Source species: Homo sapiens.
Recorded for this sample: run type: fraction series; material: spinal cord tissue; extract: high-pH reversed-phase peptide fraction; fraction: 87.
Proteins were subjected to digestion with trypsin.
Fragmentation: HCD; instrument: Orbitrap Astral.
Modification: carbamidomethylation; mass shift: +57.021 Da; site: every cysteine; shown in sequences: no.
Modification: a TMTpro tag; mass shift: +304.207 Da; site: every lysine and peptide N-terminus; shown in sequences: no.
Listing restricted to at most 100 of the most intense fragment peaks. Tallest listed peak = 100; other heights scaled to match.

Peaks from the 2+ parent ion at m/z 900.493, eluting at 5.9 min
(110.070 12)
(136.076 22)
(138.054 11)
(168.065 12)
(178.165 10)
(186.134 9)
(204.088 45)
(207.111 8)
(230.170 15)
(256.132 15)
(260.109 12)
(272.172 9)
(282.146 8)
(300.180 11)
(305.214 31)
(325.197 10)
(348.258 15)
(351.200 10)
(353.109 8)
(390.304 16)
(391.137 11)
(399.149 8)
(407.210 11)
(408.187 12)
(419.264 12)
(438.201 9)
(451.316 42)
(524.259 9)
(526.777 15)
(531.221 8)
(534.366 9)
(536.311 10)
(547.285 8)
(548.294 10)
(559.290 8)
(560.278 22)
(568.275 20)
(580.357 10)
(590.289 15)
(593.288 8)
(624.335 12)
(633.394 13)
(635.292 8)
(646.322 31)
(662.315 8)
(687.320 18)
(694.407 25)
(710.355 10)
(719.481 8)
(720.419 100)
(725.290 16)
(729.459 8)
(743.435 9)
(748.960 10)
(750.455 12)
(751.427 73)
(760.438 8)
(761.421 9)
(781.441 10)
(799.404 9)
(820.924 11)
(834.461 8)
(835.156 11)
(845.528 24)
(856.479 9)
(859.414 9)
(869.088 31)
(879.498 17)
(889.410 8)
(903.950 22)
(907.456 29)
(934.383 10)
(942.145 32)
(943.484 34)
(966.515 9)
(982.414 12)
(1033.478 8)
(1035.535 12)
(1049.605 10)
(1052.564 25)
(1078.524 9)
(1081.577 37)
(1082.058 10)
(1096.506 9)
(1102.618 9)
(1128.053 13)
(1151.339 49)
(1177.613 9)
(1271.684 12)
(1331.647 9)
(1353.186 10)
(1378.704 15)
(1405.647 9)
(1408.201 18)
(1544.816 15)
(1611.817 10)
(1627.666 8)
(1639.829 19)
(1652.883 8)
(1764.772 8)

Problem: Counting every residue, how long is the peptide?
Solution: 12 amino acid residues.

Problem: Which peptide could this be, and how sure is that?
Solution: LFEGAGSNPGDK (secure)

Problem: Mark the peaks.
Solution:
ion	m/z
intact tag	305.214
a1	390.304
y1	451.316
b3	694.407
y4	720.419
b4	751.427
y5	834.461
b7	966.515
b9	1177.613
b11-H2O	1331.647

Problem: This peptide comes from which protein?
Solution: V-type proton ATPase subunit d 1 (ATP6V0D1, P61421), residues 277 to 288.

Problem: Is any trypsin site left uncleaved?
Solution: Count: 0.

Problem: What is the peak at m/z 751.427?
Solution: The peak at m/z 751.427 comes from b4, that is, the first 4 residues (LFEG), charge 1+.